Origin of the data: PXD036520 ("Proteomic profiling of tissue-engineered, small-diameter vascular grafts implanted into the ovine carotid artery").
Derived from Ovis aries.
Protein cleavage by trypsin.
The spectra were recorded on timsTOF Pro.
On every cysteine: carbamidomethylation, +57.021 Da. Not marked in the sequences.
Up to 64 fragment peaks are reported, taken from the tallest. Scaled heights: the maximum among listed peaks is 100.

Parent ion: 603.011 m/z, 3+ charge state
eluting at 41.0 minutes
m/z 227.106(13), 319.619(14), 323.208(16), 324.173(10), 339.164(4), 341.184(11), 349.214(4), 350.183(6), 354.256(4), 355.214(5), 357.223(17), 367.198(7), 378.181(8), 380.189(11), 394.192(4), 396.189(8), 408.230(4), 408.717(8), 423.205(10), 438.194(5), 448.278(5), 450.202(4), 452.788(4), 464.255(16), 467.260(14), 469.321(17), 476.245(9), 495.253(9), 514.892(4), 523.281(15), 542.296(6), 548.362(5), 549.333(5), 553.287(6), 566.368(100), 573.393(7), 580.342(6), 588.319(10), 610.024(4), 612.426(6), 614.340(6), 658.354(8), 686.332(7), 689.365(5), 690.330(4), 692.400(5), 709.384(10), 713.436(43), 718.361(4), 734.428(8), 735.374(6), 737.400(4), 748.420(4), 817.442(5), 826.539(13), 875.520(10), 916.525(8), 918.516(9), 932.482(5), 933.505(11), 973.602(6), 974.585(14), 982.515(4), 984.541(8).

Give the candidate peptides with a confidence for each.
PELPGGPSVFIFPPKPK
Reliability: near certain

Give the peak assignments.
- 566.368: y5
- 713.436: y6
- 469.321: y4
- 357.223: y6^2+
- 323.208: internal PPK
- 826.539: y7
- 227.106: b2
- 341.184: internal GPSV
- 476.245: b5-18
- 734.428: y14^2+
- 396.189: internal PGGPS
- 973.602: y8
- 735.374: b8
- 580.342: y10^2+
- 549.333: y5-17
- 354.256: y3-18
- 408.230: internal FIF

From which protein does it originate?
Uncharacterized protein (A0AC11DIZ4), residues 82 to 98 (other genes whose proteins hold it: 3).

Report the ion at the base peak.
The ion at m/z 566.368 is y5, corresponding to the last 5 residues (PPKPK), charge 1+.

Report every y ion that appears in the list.
y4, y5, y6, y7, y8, y10 and y14.

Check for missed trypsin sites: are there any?
None present.